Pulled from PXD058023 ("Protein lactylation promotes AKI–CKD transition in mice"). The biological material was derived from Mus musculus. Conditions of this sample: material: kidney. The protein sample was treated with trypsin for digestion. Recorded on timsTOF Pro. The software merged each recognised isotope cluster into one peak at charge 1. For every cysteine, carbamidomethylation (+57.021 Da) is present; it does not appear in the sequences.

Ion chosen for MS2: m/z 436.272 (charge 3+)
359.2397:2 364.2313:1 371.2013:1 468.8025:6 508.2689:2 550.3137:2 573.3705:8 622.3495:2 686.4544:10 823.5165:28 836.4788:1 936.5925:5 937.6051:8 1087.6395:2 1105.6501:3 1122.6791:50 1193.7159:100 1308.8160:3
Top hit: IAWIHIK[hydroxyisobutyryl]ALR [0.90]
Mods: hydroxyisobutyrylation on K7
Calculated monoisotopic mass: 1305.7921 Da
Cleavages seen: 7 of 9
Measured neutral mass: 1305.794 Da
Specificity: one end was not made by the enzyme
Residues whose order the peaks leave open: A8-R10
Annotated peaks:
1193.72  y9
1122.68  y8
823.52  y6
686.45  y5
573.37  y4
468.80  y7^2+
936.59  y7
1105.65  y8-NH3
359.24  y3
550.31  WIHI internal
508.27  AWIH internal
364.23  IHI internal